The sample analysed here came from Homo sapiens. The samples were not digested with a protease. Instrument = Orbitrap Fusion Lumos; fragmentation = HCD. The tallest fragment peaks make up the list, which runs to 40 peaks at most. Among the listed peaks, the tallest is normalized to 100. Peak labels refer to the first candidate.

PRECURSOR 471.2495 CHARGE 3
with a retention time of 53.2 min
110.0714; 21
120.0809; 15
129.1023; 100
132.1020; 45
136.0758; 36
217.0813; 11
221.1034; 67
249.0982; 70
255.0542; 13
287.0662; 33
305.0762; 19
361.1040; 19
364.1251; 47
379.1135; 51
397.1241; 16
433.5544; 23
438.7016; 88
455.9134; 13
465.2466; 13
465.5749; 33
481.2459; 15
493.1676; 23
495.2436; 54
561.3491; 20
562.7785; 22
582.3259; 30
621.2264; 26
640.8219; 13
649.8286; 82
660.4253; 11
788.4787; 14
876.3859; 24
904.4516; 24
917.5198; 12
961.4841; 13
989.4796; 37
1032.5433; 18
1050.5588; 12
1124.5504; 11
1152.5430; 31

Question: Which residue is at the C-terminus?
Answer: That is leucine or isoleucine (L/I).

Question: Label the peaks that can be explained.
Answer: 110.0714 = immonium H | 132.1020 = y1+ | 136.0758 = immonium Y | 221.1034 = a2+ | 249.0982 = b2+ | 364.1251 = b3+ | 438.7016 = b7++ | 465.2466 = parent-H2O+++ | 465.5749 = parent-NH3+++ | 493.1676 = b4+ | 495.2436 = b8++ | 561.3491 = int RLYK | 582.3259 = y9++ | 621.2264 = b5+ | 640.8219 = b10++ | 961.4841 = a8+ | 989.4796 = b8+ | 1124.5504 = a9+ | 1152.5430 = b9+

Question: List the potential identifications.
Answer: [-17.0265]-QHDEQVRLYKL 0.99

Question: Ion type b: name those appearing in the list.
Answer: b2, b3, b4, b5, b7, b8, b9 and b10.

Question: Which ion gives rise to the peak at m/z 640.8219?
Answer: m/z 640.8219: b10++, the first 10 residues (QHDEQVRLYK), charge 2+.

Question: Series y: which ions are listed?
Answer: y1 and y9.